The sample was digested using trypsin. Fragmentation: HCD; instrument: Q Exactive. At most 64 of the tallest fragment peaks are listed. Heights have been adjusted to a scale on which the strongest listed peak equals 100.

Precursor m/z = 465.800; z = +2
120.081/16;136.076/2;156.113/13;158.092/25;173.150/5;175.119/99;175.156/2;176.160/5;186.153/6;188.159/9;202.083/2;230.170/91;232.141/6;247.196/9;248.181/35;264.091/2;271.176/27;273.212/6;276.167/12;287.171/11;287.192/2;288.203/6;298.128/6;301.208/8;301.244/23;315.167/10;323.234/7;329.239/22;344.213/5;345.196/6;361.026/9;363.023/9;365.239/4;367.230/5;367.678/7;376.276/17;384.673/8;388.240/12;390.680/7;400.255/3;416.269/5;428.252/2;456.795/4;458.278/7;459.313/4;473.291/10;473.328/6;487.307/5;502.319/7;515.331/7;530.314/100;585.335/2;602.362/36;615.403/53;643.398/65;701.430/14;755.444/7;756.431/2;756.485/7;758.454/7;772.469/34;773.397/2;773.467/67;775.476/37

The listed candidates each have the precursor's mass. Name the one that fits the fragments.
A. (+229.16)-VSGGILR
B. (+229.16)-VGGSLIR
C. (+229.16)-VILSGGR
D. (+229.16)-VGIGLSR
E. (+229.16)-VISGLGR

(+229.16)-VSGGILR, listed as A. Looking at matched b and y ions, we get 10 for A, 7 for B, 5 for C, 4 for D and 5 for E.

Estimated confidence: 98%
Peak identities: 530.314 is b4+ | 175.119 is y1+ | 230.170 is tag ion | 643.398 is b5+ | 615.403 is a5+ | 602.362 is y6+ | 271.176 is y2-NH3+ | 158.092 is y1-NH3+ | 301.244 is a1+ | 329.239 is b1+ | 315.167 is internal SGGI | 473.291 is b3+ | 502.319 is a4+ | 756.485 is b6+ | 515.331 is y5+ | 288.203 is y2+ | 416.269 is b2+ | 456.795 is precursor-H2O++ | 585.335 is y6-NH3+ | 202.083 is internal SGG